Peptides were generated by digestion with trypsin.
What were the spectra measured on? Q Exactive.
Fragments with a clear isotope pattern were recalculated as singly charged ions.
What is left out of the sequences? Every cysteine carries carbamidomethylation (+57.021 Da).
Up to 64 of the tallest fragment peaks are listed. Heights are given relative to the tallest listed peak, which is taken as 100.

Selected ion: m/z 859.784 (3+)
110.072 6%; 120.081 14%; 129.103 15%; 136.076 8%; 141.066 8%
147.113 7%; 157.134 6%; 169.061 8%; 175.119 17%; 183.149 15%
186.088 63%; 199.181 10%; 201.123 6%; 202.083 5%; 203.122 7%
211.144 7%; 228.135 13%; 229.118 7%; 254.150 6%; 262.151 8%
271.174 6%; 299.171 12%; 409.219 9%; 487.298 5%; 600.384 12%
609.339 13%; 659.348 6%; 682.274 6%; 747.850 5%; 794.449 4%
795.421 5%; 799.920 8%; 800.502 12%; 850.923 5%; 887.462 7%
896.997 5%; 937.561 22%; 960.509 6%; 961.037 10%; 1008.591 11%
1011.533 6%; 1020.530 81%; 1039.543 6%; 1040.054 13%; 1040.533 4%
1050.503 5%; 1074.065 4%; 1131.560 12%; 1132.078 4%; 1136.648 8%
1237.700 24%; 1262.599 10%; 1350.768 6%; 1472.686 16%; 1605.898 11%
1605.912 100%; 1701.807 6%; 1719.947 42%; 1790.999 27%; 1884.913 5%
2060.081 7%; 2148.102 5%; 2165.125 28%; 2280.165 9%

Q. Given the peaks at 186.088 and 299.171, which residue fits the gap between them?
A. The difference is 113.083, which corresponds to leucine or isoleucine (L/I), residue mass 113.084.

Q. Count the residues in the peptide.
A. The peptide is 25 residues long.

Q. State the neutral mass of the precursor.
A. Applying (m/z − 1.00728) × 3 yields 2576.330 Da.

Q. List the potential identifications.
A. ANINSGTEANPSAITQAHTVLAQLR [confident]

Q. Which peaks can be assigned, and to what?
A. 175.119 y1; 487.298 y4; 600.384 y5; 800.502 y7; 937.561 y8; 1008.591 y9; 1136.648 y10; 1237.700 y11; 1350.768 y12; 1605.912 y15; 1719.947 y16; 1790.999 y17; 960.509 y18++; 1039.543 y20++; 2165.125 y21; 186.088 b2; 299.171 b3; 794.449 y15-H2O++; 2060.081 y20-H2O; 2148.102 y21-NH3; 1074.065 y21-H2O++; 1131.560 y22-NH3++; 169.061 b2-NH3; 271.174 a3; 201.123 TV internal; 202.083 NS internal; 228.135 NI internal; 409.219 AHTV internal; 110.072 imm(H); 1040.054 y20++ 13C

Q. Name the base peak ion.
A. The peak at m/z 1605.912 comes from y15, that is, the last 15 residues (PSAITQAHTVLAQLR), charge 1+.

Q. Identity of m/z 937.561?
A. That's y8 at m/z 937.561, in other words the last 8 residues (HTVLAQLR), charge 1+.

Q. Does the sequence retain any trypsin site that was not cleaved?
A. No.